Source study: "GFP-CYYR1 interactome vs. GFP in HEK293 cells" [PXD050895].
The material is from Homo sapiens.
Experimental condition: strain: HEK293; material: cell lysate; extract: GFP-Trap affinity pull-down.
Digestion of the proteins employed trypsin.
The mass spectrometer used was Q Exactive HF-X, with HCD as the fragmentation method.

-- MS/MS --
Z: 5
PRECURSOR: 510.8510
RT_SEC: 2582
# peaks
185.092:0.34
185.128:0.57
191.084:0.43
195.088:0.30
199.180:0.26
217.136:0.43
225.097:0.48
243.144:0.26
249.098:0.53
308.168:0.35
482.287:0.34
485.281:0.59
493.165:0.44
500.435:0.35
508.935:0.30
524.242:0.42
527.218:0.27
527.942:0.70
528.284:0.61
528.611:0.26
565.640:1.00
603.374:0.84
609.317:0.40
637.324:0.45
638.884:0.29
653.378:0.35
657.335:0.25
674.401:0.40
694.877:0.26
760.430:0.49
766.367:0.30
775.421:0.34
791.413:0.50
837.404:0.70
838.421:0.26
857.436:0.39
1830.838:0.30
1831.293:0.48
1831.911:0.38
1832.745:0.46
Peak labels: 775.421 -> y(6), 508.935 -> y(12)+++, 791.413 -> y(13)++, 527.942 -> y(13)+++, 565.640 -> y(14)+++, 609.317 -> y(15)+++, 249.098 -> b(2)-NH3, 493.165 -> b(4)-NH3, 308.168 -> int. IGH
Call: QHEDQSMIGHLQEELEEKNKK
Probability correct: 90%
Mods: none | Elemental formula: C106H172N32O39S | Mass error: +0.2 ppm | Share of listed intensity explained: 27% | Protein's organism: Homo sapiens | Measured neutral mass: 2549.219 Da | Stretches of unproven order: Q1-S6, H10-L15, E16-K21
Further peaks fit a co-eluting peptide: ALAELGYER, 2+, precursor 511.27. Ions: 185.128 -> b(2), 524.242 -> y(4), 637.324 -> y(5), 766.367 -> y(6), 837.404 -> y(7)